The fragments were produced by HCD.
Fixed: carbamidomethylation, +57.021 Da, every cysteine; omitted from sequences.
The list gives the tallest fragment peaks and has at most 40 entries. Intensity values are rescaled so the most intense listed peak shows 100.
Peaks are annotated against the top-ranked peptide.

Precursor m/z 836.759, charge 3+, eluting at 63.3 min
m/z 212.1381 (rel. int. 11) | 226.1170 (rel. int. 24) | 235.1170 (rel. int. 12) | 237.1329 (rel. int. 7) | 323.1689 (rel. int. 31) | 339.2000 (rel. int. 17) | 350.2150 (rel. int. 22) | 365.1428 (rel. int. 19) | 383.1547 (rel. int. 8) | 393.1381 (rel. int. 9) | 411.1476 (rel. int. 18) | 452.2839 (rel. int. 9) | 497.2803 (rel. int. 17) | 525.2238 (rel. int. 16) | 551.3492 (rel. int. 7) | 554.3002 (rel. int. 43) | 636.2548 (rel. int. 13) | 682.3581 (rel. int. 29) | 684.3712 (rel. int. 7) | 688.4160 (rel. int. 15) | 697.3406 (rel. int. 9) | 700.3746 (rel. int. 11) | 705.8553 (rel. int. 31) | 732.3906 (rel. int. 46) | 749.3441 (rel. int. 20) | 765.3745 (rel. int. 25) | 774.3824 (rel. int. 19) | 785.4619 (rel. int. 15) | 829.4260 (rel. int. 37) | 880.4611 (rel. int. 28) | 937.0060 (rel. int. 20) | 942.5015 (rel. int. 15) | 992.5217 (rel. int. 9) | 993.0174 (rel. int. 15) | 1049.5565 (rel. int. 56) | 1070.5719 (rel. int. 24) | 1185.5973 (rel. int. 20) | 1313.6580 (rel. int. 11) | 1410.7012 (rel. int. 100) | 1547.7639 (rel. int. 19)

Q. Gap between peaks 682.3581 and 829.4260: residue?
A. Subtraction gives 147.0679, which matches the residue mass of phenylalanine (F) (147.0684).

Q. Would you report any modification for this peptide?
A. Yes, it carries cyclisation to pyroglutamate on the N-terminus.

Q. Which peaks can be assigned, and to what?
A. y5 = 497.28; y6 +G = 554.30; y7 +Q = 682.36; y8 +F = 829.43; y9 +L = 942.50; y10 +Q = 1070.57; y11 +D = 1185.60; y12 +Q = 1313.66; y13 +P = 1410.70; y13^2 = 705.86; y14 +H = 1547.76; y14^2 = 774.38; y16^2 +LV = 880.46; y17^2 +I = 937.01; y19^2 +PQ = 1049.56; y20^3 +P = 732.39; b4 = 411.15; b6 +PQ = 636.25; b7 +I = 749.34; y13-17^2 = 697.34; y14-18^2 = 765.37; y18-17^2 = 992.52; b4-18 = 393.14; a4 = 383.15; int PQ = 226.12; int HP = 235.12; int VH = 237.13; int PPQ = 323.17; int PQI = 339.20; int LVH = 350.22; int PQIL = 452.28; int PQILV = 551.35; y18-17^2 M+1 = 993.02

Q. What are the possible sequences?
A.
#1 [-17.0265]-QDSPPQILVHPQDQLFQGPGPAR (confidence 99%)